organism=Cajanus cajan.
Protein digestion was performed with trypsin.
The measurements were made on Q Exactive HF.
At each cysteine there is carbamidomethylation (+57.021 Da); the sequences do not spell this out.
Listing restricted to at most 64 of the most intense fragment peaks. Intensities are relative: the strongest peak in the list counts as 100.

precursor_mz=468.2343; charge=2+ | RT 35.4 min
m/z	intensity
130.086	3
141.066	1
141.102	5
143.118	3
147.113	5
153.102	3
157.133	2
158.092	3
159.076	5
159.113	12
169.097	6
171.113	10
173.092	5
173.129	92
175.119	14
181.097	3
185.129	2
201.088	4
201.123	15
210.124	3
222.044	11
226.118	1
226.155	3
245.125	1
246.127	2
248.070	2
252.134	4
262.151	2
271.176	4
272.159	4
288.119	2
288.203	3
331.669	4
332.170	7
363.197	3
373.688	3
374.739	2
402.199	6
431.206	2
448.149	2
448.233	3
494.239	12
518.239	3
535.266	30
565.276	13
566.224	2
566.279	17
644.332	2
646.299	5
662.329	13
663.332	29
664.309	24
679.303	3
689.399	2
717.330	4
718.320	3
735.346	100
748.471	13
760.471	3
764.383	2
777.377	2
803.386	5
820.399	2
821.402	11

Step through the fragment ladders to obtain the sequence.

A neutral mass of 934.454 Da follows from the precursor at m/z 468.2343 with charge 2+.

y series, reading in from the C-terminus, initial value water plus a proton (19.018):
y1 175.119: +156.101 = R
y2 288.203: +113.084 = L/I
y3 448.233: +160.030 = C(+57.02)
y4 535.266: +87.033 = S
y5 664.309: +129.043 = E
y6 735.346: +71.037 = A
Subtract the last y ion from the whole peptide (MH+): 200.12 = perhaps L/I + S, or T + V (order unknown)

b-ion ladder, read starting at the N-terminus, from a single proton (1.007):
b2 201.123: +200.116 = perhaps L/I + S, or T + V (order unknown)
b3 272.159: +71.036 = A

So far the sequence reads <200.116>AESCLR, with masses in place of the unread parts. L = Leu or Ile.

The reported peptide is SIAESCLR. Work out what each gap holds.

Gap 200.116 -> SI (200.116)
The peptide's calculated mass is 934.454 Da.

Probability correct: 0.99
Peaks accounted for: 157.133: internal IA-CO, 158.092: y1-NH3, 173.092: internal AE-CO, 173.129: a2, 175.119: y1, 185.129: internal IA, 201.088: internal AE, 201.123: b2, 248.070: internal SC, 271.176: y2-NH3, 272.159: b3, 288.119: internal AES, 288.203: y2, 431.206: y3-NH3, 448.149: internal AESC, 448.233: y3, 518.239: y4-NH3, 535.266: y4, 646.299: y5-H2O, 664.309: y5, 717.330: y6-H2O, 718.320: y6-NH3, 735.346: y6
Probably mixed in: IGTPAMTSR (2+, m/z 467.24): 171.113: b2, 262.151: y2, 363.197: y3, 494.239: y4, 565.276: y5, 662.329: y6, 820.399: y8